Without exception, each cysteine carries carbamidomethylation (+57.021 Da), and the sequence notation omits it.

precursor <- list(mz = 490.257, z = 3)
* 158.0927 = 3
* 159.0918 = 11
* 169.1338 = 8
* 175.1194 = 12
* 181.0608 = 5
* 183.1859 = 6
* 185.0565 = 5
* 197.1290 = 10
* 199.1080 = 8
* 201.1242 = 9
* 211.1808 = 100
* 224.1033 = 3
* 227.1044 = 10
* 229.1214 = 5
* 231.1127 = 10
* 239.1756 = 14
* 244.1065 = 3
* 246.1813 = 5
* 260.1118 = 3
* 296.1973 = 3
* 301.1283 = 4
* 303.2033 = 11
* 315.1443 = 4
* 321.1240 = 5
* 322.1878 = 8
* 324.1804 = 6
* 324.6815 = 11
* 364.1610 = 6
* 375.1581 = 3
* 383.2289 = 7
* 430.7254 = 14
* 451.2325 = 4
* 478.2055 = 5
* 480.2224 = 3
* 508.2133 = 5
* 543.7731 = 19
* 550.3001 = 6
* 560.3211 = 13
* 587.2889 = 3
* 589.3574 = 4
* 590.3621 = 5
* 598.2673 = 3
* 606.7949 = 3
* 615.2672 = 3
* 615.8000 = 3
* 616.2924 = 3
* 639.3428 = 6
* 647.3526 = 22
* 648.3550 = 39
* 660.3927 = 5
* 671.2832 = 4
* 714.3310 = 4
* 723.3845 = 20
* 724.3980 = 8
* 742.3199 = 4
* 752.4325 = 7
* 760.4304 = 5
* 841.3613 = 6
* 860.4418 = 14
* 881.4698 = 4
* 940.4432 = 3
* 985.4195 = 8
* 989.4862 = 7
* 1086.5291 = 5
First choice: (+26.02)-VIGSPEHYAWGVK 80%
Neutral mass: 1467.749 Da
Matched peaks:
* 158.0927 = 3 "n/a"
* 159.0918 = 11 "imm(W)"
* 169.1338 = 8 "n/a"
* 175.1194 = 12 "n/a"
* 181.0608 = 5 "n/a"
* 183.1859 = 6 "n/a"
* 185.0565 = 5 "n/a"
* 197.1290 = 10 "n/a"
* 199.1080 = 8 "PE-CO internal"
* 201.1242 = 9 "n/a"
* 211.1808 = 100 "a2"
* 224.1033 = 3 "n/a"
* 227.1044 = 10 "PE internal"
* 229.1214 = 5 "n/a"
* 231.1127 = 10 "n/a"
* 239.1756 = 14 "b2"
* 244.1065 = 3 "WG internal"
* 246.1813 = 5 "y2"
* 260.1118 = 3 "n/a"
* 296.1973 = 3 "b3"
* 301.1283 = 4 "HY internal"
* 303.2033 = 11 "y3"
* 315.1443 = 4 "AWG internal"
* 321.1240 = 5 "n/a"
* 322.1878 = 8 "n/a"
* 324.1804 = 6 "n/a"
* 324.6815 = 11 "n/a"
* 364.1610 = 6 "PEH internal"
* 375.1581 = 3 "n/a"
* 383.2289 = 7 "b4"
* 430.7254 = 14 "y7++"
* 451.2325 = 4 "n/a"
* 478.2055 = 5 "YAWG internal"
* 480.2224 = 3 "n/a"
* 508.2133 = 5 "n/a"
* 543.7731 = 19 "y9++"
* 550.3001 = 6 "n/a"
* 560.3211 = 13 "y5"
* 587.2889 = 3 "y10++"
* 589.3574 = 4 "n/a"
* 590.3621 = 5 "n/a"
* 598.2673 = 3 "PEHYA internal"
* 606.7949 = 3 "y11-H2O++"
* 615.2672 = 3 "n/a"
* 615.8000 = 3 "y11++"
* 616.2924 = 3 "n/a"
* 639.3428 = 6 "n/a"
* 647.3526 = 22 "n/a"
* 648.3550 = 39 "n/a"
* 660.3927 = 5 "n/a"
* 671.2832 = 4 "n/a"
* 714.3310 = 4 "n/a"
* 723.3845 = 20 "y6"
* 724.3980 = 8 "n/a"
* 742.3199 = 4 "n/a"
* 752.4325 = 7 "n/a"
* 760.4304 = 5 "n/a"
* 841.3613 = 6 "n/a"
* 860.4418 = 14 "y7"
* 881.4698 = 4 "n/a"
* 940.4432 = 3 "n/a"
* 985.4195 = 8 "n/a"
* 989.4862 = 7 "y8"
* 1086.5291 = 5 "y9"

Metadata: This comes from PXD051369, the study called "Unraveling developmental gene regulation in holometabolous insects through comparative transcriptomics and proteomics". The sample is from Bombyx mori. Digest: trypsin. Recorded with HCD fragmentation (instrument: Orbitrap Exploris 480).